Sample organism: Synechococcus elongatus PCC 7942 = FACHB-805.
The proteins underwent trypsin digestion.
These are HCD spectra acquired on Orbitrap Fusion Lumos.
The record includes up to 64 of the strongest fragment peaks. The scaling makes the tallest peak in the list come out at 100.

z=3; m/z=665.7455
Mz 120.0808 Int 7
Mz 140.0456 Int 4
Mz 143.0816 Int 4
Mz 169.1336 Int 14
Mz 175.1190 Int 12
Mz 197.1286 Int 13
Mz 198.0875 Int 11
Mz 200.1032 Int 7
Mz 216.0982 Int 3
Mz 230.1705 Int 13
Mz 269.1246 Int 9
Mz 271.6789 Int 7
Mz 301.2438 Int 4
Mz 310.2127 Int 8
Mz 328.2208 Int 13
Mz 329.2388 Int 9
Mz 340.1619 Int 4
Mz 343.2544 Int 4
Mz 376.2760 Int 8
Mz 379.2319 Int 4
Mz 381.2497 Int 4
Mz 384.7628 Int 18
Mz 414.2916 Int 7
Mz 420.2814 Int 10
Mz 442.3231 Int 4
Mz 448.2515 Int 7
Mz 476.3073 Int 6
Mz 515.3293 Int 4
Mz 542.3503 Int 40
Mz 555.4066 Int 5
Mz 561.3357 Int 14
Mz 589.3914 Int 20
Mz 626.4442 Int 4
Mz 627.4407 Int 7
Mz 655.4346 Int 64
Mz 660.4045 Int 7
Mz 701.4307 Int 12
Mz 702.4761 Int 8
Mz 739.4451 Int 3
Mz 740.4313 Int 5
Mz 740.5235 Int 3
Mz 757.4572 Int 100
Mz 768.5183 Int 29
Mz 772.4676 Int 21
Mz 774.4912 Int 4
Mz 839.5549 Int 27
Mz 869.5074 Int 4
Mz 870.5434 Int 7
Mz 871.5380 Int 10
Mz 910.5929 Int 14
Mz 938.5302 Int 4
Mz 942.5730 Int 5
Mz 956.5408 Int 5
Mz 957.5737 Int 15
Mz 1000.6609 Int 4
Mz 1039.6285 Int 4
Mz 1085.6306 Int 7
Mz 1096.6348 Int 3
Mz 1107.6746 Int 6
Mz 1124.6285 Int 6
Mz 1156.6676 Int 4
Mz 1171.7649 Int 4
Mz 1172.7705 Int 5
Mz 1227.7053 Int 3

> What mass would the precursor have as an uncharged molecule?
That works out to 1994.215 Da: (m/z − 1.00728) × 3.

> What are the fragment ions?
y1 (175.12), y4 (448.25), y5 (561.34), y6 (660.40), y7 (757.46), y7(2+) (379.23), y8 (870.54), y9 (957.57), y10 (1085.63), y11 (1156.67), y12 (1227.71), b1 (343.25), b2 (414.29), b3 (542.35), b4 (655.43), b5 (768.52), b6 (839.55), b7 (910.59), y7-H2O (739.45), y7-NH3 (740.43), b9-H2O (1107.67), a4 (627.44), a5 (740.52), internal AA (143.08), internal PV-CO (169.13), internal PV (197.13), internal QS-H2O (198.09), internal AQ (200.10), internal QS (216.10), internal IPV (310.21), internal PVLA (381.25), whole tag (230.17)

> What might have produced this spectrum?
[TMT6plex]-LAQLLAAQSIPVLATTR - confident
Probably co-isolated: [TMT6plex]-VLLALVDK[TMT6plex]/2 at m/z 664.95, with y1 (376.28), b2 (442.32), b3 (555.41), b4 (626.44), y5 (774.49), y7 (1000.66)